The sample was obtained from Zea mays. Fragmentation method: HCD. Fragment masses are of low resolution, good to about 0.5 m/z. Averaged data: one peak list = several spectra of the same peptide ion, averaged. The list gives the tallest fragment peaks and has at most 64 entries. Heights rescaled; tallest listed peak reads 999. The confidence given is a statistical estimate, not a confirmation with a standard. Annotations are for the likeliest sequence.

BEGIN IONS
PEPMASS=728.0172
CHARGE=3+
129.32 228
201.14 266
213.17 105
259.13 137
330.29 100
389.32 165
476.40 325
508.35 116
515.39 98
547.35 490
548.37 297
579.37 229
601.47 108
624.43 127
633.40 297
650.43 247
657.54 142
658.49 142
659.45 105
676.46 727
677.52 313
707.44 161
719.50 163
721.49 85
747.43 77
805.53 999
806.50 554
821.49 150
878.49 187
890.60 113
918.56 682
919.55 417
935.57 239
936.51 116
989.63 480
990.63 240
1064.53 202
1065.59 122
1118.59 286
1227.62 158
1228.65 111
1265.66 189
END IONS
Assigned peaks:
805.53 → y7
676.46 → y6
918.56 → y8
806.50 → y7+i
547.35 → y5
989.63 → y9
919.55 → y8+i
476.40 → y4
677.52 → y6+i
1118.59 → y10
650.43 → b7
990.63 → y9+i
935.57 → b12
579.37 → b6
1064.53 → b13
878.49 → b11
389.32 → y3
707.44 → b8
821.49 → b10
658.49 → y6-18
624.43 → y11(2+)
1065.59 → b13+i
936.51 → b12+i
508.35 → b5
747.43 → b9-17
Possible peptides: {"PHTTAAAGGGGGEEALEEASTLR": 0.99}
Modifications: none
Theoretical neutral mass: 2181.0298 Da
Cleavages seen: 15 of 22
Order not fixed by the main ion series: P1-A5, T21-R23